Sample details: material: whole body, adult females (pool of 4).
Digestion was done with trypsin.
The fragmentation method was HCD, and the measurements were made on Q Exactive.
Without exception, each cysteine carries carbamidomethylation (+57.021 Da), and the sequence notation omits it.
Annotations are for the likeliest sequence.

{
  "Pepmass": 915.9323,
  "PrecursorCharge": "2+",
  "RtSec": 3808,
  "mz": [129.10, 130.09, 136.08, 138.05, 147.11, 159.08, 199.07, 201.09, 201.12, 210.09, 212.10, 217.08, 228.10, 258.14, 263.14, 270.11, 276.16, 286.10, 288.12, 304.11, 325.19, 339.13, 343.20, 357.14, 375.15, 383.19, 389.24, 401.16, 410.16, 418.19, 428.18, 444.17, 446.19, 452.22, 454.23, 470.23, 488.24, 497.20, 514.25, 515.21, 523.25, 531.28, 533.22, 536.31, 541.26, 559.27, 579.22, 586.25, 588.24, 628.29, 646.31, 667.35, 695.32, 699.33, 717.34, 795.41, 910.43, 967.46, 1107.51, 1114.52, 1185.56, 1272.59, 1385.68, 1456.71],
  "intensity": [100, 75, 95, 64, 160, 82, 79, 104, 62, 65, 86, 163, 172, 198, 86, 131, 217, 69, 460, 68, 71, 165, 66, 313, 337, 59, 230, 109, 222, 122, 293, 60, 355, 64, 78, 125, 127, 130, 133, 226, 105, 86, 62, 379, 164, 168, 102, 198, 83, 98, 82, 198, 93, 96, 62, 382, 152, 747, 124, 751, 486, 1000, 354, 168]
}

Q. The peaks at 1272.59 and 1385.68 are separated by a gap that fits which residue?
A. Gap of 113.09 observed, consistent with residue mass 113.08 for leucine or isoleucine (L/I).

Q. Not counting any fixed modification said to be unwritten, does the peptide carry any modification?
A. Yes, this peptide has deamidation on N11.

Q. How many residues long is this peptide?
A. The peptide is 18 residues long.

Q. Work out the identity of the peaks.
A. {"y1 +K": 147.11, "y2 +E": 276.16, "y3 +I": 389.24, "y4 +F": 536.31, "y5 +M": 667.35, "y7 +GA": 795.41, "y8 +N[+0.9840]": 910.43, "y9 +G": 967.46, "y10 +F": 1114.52, "y11 +A": 1185.56, "y12 +S": 1272.59, "y13 +L": 1385.68, "y14 +A": 1456.71, "b2 +AS": 159.08, "b4 +SE": 375.15, "b5 +A": 446.19, "b6 +L": 559.27, "b7 +S": 646.31, "b8 +A": 717.34, "y1-H2O": 129.10, "y1-NH3": 130.09, "y2-H2O": 258.14, "b3-H2O": 228.10, "b4-H2O": 357.14, "b5-H2O": 428.18, "b6-H2O": 541.26, "b7-H2O": 628.29, "b8-H2O": 699.33, "a5": 418.19, "a6": 531.28, "internal-SE-H2O": 199.07, "internal-EA": 201.09, "internal-LS": 201.12, "internal-SE": 217.08, "internal-SEA-H2O": 270.11, "internal-SSE-H2O": 286.10, "internal-SEA": 288.12, "internal-SSE": 304.11, "internal-ALSA": 343.20}

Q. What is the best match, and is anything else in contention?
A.
#1 ASSEALSAFGN[+0.9840]GAMFIEK: 0.99

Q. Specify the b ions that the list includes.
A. b2, b4, b5, b6, b7 and b8.

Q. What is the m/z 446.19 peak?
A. At m/z 446.19 the ion is b5, which denotes the first 5 residues (ASSEA), charge 1+.

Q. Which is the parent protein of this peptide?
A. Pyruvate carboxylase (PSYICH_LOCUS11609, A0A9P0CYZ9), residues 214 to 231.